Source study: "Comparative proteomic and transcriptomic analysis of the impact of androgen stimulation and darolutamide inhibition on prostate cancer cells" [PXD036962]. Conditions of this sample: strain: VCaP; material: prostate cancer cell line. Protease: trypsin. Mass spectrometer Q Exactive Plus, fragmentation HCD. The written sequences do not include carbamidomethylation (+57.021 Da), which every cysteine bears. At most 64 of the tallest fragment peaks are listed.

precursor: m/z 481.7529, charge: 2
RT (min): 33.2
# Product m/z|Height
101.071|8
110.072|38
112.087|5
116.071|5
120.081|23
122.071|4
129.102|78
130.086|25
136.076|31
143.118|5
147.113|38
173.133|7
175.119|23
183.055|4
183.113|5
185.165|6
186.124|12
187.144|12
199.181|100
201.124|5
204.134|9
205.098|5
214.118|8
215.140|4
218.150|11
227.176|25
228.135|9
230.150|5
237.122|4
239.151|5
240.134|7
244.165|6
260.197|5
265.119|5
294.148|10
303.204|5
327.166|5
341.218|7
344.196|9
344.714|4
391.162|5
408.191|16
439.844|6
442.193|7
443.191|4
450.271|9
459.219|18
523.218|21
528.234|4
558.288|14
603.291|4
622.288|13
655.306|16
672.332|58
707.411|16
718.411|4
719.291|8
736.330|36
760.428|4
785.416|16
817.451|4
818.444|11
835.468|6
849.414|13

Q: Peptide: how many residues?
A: The peptide is 8 residues long.

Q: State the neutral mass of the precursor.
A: Mass (neutral) 961.491 Da, computed as (m/z − 1.00728) × 2.

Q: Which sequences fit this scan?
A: ILNVDNM(ox)K (0.99)

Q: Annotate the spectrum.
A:
y1-H2O	129.102
y1-NH3	130.086
y1	147.113
a2	199.181
b2	227.176
y2-CH4SO	230.150
y2	294.148
b3	341.218
y3-NH3	391.162
y3	408.191
NVDN internal	443.191
y4-CH4SO	459.219
y4	523.218
y5-CH4SO	558.288
y5	622.288
y6-CH4SO	672.332
y6	736.330
y7-CH4SO	785.416
y7	849.414
Likely also present: KQTGVFGVK [z=2] - y3 303.204, y4 450.271, y7 707.411, y8 835.468